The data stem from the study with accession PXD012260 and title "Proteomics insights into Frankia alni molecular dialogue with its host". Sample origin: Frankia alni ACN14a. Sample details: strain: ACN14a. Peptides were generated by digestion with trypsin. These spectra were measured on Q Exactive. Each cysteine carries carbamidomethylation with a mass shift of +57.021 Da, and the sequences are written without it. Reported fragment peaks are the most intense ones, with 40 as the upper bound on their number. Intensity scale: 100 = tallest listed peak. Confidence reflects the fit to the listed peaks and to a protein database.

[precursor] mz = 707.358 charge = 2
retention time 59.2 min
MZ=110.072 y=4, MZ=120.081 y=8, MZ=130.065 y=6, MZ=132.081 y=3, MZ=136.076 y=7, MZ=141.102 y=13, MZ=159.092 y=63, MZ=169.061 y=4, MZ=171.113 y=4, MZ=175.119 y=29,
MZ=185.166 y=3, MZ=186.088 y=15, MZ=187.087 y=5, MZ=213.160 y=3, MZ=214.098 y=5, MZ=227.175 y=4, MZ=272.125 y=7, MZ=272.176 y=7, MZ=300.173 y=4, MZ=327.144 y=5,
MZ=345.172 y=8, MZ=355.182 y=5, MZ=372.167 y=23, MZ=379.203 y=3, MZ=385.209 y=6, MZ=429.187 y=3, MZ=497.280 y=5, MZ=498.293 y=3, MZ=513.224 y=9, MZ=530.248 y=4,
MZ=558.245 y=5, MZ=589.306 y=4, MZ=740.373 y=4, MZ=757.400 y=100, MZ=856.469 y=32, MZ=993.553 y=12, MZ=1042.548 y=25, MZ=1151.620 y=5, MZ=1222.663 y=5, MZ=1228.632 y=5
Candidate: ANWWVPAWLDR, 99%
PTMs: none | Backbone bonds with an ion: 6 of 10 | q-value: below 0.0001 | Protein match: Integral membrane export protein (FRAAL1424, Q0RQU1) | Position in protein: 692-702 | Organism: Frankia alni | Measured neutral mass: 1412.701 Da | Order not shown by the fragments: A1-N2, P6-A7, W8-D10
Peak labels:
159.092,immonium W
169.061,b2-NH3
175.119,y1
186.088,b2
272.176,internal WL-CO
300.173,internal WL
372.167,b3
379.203,y6++
530.248,a4
558.245,b4
589.306,y4
740.373,y6-NH3
757.400,y6
856.469,y7
1042.548,y8
1228.632,y9